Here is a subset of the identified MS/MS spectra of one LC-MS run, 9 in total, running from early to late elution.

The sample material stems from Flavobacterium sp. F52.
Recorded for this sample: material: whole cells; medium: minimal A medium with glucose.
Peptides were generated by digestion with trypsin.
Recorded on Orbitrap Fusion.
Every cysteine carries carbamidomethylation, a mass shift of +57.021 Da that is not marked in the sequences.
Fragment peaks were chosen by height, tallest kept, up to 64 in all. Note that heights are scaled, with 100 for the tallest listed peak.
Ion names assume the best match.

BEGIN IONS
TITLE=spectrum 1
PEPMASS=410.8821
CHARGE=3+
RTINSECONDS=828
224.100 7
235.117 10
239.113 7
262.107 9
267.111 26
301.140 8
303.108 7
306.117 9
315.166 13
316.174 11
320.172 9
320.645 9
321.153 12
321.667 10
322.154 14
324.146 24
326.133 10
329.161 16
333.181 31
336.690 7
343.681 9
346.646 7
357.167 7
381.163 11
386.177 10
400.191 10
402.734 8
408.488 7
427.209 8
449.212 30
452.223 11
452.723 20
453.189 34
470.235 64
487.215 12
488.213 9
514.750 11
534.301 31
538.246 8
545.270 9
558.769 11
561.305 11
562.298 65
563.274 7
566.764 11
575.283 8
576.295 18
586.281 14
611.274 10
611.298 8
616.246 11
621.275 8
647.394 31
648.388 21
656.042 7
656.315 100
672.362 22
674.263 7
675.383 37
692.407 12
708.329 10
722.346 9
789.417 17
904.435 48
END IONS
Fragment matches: y3-H2O = 315.166, y3 = 333.181, y9^2+ = 452.723, y5 = 576.295, y8 = 789.417, y9 = 904.435
Candidate: VNIDGGVDKEGK 90%

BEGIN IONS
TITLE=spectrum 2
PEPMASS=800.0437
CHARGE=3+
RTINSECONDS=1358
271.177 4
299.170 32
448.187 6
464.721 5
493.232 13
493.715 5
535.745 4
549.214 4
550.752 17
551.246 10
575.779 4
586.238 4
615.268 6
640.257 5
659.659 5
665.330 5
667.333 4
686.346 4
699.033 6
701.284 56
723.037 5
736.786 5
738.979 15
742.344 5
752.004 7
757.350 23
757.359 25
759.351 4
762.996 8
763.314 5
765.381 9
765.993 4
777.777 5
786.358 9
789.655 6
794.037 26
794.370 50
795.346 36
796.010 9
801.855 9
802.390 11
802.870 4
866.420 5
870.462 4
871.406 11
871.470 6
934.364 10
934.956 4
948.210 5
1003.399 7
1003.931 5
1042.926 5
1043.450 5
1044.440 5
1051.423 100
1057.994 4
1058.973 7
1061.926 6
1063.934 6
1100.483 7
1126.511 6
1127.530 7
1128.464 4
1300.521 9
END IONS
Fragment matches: y8^2+ = 535.745, b6 = 686.346, y6 = 786.358, precursor-H2O^3+ = 794.037, precursor-NH3^3+ = 794.370, b8 = 870.462, b15^2+ = 871.406, b18^2+ = 1057.994, b19^2+ = 1126.511
Candidate: GRELTEALSQQDFHEQNMHK 90%

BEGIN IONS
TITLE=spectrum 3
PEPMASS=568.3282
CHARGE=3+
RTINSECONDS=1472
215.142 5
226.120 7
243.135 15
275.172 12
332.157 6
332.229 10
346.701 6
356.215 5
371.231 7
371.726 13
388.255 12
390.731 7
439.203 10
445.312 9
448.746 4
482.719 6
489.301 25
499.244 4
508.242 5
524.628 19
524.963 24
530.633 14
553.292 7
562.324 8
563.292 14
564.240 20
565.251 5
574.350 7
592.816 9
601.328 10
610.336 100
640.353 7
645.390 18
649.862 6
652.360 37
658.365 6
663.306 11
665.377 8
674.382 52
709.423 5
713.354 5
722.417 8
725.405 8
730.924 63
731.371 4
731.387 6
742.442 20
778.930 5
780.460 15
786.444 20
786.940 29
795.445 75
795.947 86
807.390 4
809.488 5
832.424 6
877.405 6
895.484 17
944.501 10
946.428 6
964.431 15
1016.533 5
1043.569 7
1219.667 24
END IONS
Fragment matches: a2 = 215.142, b2 = 243.135, y3 = 275.172, b6-NH3^2+ = 346.701, b3 = 356.215, y4-NH3 = 371.231, y4 = 388.255, y7^2+ = 390.731, y5 = 489.301, internal-DKYT = 508.242, y14^3+ = 530.633, y10-NH3^2+ = 553.292, precursor-H2O^3+ = 562.324, y11-H2O^2+ = 601.328, y11^2+ = 610.336, y6 = 652.360, b11^2+ = 658.365, y12-H2O^2+ = 665.377, y12^2+ = 674.382, b6 = 709.423, y13-NH3^2+ = 722.417, y13^2+ = 730.924, internal-PQVDKY = 731.371, b14^2+ = 778.930, y7 = 780.460, y14-H2O^2+ = 786.444, y14-NH3^2+ = 786.940, y14^2+ = 795.445, y14^2+ isotope = 795.947, y8 = 895.484, y11 = 1219.667
Candidate: IEIKPQVDKYTIAGK 99%

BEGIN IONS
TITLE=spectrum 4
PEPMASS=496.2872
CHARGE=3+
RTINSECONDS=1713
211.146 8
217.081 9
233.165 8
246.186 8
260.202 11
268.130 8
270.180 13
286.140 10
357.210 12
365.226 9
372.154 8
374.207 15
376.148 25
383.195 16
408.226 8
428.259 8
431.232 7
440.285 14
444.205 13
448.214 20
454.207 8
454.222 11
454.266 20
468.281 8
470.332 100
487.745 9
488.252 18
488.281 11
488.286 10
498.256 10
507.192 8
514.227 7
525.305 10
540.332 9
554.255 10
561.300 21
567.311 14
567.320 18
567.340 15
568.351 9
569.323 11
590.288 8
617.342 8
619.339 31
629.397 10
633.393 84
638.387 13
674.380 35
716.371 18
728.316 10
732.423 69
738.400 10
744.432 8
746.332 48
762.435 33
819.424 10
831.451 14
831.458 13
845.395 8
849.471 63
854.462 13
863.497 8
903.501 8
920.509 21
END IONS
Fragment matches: b2-NH3 = 211.146, b3 = 357.210, internal-YPL = 374.207, b4 = 454.266, internal-KEPI = 468.281, y4 = 470.332, internal-PIASE = 498.256, b5 = 567.340, y5 = 633.393, b6 = 638.387, y6-H2O = 744.432, y6 = 762.435, y7-H2O = 831.458, y7 = 849.471, b8 = 854.462, y8 = 920.509
Candidate: VKEPIASEYPLIK 99%

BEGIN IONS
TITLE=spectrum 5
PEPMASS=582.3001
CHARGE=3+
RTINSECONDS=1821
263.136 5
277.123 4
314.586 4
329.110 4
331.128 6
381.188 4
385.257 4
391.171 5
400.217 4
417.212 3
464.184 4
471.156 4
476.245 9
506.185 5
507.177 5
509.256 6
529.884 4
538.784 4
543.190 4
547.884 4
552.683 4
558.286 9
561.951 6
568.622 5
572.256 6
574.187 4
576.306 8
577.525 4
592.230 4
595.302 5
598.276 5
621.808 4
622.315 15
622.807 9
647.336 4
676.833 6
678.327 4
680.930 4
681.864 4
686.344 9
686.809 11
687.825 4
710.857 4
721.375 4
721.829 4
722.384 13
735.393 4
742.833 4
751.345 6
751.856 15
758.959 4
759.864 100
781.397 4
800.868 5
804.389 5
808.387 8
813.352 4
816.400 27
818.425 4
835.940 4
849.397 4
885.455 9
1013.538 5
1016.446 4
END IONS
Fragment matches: y4 = 476.245, internal-FEND = 506.185, y5-NH3 = 558.286, precursor-H2O^3+ = 576.306, y10^2+ = 621.808, y6 = 722.384, y12-NH3^2+ = 751.345, y12^2+ = 759.864, y13^2+ = 816.400, y7 = 885.455, y8 = 1013.538
Candidate: IIFENDKYFVNNTK 99%

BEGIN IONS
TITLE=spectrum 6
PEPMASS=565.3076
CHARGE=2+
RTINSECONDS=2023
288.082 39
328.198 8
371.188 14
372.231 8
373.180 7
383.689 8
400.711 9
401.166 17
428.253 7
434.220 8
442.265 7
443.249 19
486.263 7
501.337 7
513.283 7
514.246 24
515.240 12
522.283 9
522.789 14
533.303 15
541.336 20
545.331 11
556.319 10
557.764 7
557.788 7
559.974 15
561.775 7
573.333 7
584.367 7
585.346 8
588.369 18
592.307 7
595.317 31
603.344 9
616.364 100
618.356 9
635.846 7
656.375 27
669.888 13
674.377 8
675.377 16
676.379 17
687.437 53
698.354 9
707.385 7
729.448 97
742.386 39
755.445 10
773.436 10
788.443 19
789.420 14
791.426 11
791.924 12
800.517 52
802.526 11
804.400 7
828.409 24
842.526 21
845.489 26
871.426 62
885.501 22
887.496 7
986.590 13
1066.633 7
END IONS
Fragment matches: b3 = 288.082, internal-AIDA = 371.188, b4 = 401.166, b5 = 514.246, y5 = 545.331, y6 = 616.364, y7 = 729.448, y8 = 842.526
Candidate: DGDLIAIDAVK 90%

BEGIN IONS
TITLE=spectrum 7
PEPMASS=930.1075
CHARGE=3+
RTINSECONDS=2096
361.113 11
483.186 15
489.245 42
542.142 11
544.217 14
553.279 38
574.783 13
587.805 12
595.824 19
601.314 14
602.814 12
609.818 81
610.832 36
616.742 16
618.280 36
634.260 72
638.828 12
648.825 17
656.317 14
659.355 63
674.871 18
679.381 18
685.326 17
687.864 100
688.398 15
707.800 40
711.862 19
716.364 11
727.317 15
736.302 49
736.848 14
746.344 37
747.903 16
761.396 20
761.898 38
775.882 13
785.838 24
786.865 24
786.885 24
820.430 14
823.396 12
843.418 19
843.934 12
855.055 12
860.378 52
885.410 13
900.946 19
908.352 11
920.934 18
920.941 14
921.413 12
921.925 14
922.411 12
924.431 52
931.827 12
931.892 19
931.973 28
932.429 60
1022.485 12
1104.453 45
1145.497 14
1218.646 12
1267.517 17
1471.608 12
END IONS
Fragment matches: internal-GFYD = 483.186, y4 = 489.245, y9-NH3^2+ = 544.217, b9^2+ = 553.279, b10-NH3^2+ = 601.314, b10^2+ = 609.818, y5 = 618.280, y10^2+ = 634.260, b11^2+ = 659.355, b12^2+ = 687.864, y11^2+ = 707.800, y12-H2O^2+ = 727.317, y12^2+ = 736.302, y6 = 746.344, b13^2+ = 761.396, y13^2+ = 785.838, y7 = 860.378, precursor-NH3^3+ = 924.431, y9 = 1104.453, b10 = 1218.646, y10 = 1267.517, y12 = 1471.608
Candidate: LLQQSDKYELVGFYDENQENAER 90%

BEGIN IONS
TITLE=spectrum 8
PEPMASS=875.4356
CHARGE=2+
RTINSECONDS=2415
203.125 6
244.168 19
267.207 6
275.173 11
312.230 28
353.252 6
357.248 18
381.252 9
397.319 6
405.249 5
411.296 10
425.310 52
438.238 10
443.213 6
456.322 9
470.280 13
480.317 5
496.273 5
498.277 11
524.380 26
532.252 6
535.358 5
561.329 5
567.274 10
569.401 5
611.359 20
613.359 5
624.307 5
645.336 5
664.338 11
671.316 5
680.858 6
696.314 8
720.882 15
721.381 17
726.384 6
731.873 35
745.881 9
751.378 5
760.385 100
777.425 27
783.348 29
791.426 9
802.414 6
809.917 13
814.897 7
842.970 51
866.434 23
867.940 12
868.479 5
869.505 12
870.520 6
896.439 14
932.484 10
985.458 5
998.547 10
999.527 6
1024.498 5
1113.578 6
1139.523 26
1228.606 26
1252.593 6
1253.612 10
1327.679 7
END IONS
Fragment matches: y3 = 275.173, internal-GPII = 381.252, y4 = 438.238, a5 = 470.280, b5 = 498.277, y5 = 567.274, b6 = 611.359, y6 = 696.314, b7 = 726.384, y13^2+ = 731.873, y14-H2O^2+ = 751.378, y14^2+ = 760.385, y7 = 783.348, y15^2+ = 809.917, precursor-H2O^2+ = 866.434, y8 = 896.439, y9 = 1024.498, y10 = 1139.523, y11 = 1252.593
Candidate: MVGPIIDQLSEEYAGK 99%

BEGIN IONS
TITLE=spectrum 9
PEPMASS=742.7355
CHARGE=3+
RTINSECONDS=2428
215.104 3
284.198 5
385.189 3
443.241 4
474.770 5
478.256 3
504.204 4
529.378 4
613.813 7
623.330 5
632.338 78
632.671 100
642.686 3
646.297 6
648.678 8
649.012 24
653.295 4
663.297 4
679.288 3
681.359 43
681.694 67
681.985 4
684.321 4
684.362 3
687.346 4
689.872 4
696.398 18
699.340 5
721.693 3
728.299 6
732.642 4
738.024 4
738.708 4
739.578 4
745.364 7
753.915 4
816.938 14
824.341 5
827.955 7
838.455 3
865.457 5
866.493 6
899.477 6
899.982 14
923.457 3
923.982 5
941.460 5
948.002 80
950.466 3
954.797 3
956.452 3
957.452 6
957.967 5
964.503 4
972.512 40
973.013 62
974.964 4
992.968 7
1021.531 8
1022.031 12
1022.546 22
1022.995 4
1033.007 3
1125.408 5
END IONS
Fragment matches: y4 = 529.378, y17^3+ = 632.338, y17^3+ isotope = 632.671, y18^3+ = 681.359, y18^3+ isotope = 681.694, y12^2+ = 696.398, y13^2+ = 753.915, y16^2+ = 899.477, y17^2+ = 948.002, y18^2+ = 1021.531, y18^2+ isotope = 1022.031
Candidate: AIFPGSFDPITLGHEDIIKR 90%